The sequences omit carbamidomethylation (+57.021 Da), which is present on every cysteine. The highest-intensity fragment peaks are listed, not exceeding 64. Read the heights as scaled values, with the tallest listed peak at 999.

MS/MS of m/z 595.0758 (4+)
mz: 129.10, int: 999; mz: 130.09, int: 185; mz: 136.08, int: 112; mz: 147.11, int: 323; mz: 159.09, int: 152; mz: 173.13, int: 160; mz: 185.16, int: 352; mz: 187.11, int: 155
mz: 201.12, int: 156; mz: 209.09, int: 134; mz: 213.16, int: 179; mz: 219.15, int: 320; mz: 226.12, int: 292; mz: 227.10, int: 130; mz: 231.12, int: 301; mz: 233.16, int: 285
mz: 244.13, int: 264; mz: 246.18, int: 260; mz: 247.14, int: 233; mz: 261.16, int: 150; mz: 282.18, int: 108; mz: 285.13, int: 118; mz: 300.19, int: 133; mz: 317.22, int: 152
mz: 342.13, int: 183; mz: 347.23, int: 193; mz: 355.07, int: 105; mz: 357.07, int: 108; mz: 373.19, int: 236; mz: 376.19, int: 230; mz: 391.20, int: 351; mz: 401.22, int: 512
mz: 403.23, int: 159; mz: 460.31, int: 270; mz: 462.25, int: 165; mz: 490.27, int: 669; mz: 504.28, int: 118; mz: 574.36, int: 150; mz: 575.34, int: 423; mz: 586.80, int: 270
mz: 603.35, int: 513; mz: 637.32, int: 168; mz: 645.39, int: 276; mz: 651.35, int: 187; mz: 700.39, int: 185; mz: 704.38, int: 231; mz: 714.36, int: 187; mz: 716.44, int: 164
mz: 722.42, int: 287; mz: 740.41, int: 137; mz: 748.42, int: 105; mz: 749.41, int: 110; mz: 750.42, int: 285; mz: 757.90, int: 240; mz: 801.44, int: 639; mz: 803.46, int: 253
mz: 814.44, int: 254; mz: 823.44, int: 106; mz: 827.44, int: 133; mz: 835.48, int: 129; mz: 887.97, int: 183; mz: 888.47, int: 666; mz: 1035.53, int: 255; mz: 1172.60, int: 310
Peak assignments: 147.11 [y1 +K]; 246.18 [y2 +V]; 347.23 [y3 +T]; 460.31 [y4 +L]; 575.34 [y5 +D]; 704.38 [y6 +E]; 801.44 [y7 +P]; 401.22 [y7++]; 888.47 [y8 +S]; 1035.53 [y9 +F]; 1172.60 [y10 +H]; 586.80 [y10++]; 700.39 [y12++ +VK]; 757.90 [y13++ +D]; 814.44 [y14++ +L]; 887.97 [y15++ +F]; 244.13 [b2 +DK]; 391.20 [b3 +F]; 490.27 [b4 +V]; 603.35 [b5 +I]; 750.42 [b6 +F]; 129.10 [y1-H2O]; 130.09 [y1-NH3]; 226.12 [b2-H2O]; 227.10 [b2-NH3]; 373.19 [b3-H2O]; 173.13 [internal TV-CO]; 201.12 [internal TV]; 219.15 [internal FV-CO]; 233.16 [internal IF-CO]; 247.14 [internal FV]; 261.16 [internal IF]; 285.13 [internal HF]; 342.13 [internal PED]; 376.19 [internal FLD]
ID: DKFVIFLDVKHFSPEDLTVK
Estimated confidence: 0.99
Next best: nothing close
PTMs: none
Mass error: +0.5 ppm
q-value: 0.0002
Protein's organism: Homo sapiens
Order taken from the database: D1-K2, V9-K10
Probably co-isolated: VISVILGEATSAASAVAVK [z=3] - 213.16 [b2]; 300.19 [b3]; 317.22 [y3]; 574.36 [y6]; 645.39 [y7]; 803.46 [y9]

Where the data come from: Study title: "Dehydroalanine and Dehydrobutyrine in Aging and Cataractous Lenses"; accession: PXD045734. Species sampled: Homo sapiens. Conditions of this sample: material: lens fiber cells; extract: urea-insoluble fraction. The enzyme used for digestion was trypsin. The fragmentation method was HCD, and the measurements were made on Q Exactive.